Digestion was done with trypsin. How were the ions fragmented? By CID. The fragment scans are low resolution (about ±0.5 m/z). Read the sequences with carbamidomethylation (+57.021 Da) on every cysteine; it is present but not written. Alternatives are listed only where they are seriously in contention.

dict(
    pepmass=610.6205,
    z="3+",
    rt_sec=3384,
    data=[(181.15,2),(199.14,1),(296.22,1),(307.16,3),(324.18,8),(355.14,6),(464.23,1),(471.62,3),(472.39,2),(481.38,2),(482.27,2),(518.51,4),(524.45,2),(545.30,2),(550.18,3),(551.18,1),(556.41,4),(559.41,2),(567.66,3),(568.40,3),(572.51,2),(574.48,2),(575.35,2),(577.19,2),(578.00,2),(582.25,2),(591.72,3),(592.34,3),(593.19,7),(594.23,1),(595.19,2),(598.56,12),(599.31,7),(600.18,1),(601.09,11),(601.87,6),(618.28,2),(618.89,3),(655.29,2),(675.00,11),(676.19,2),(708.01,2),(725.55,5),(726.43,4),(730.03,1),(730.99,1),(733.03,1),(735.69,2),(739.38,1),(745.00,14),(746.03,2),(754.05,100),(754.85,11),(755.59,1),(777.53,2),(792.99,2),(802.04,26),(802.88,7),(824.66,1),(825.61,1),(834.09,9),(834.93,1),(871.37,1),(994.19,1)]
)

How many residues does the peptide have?
16 residues long.

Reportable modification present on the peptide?
The answer is no.

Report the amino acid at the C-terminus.
It is arginine (R).

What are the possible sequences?
YCGTITSTGYAHTLER 99%

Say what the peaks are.
y4 518.51, y5 655.29, y12++ 675.00, y13++ 725.55, y14++ 754.05, y15++ 834.09, b2 324.18, y14-H2O++ 745.00

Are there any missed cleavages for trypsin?
No missed cleavages.

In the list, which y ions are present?
y4, y5, y12, y13, y14 and y15.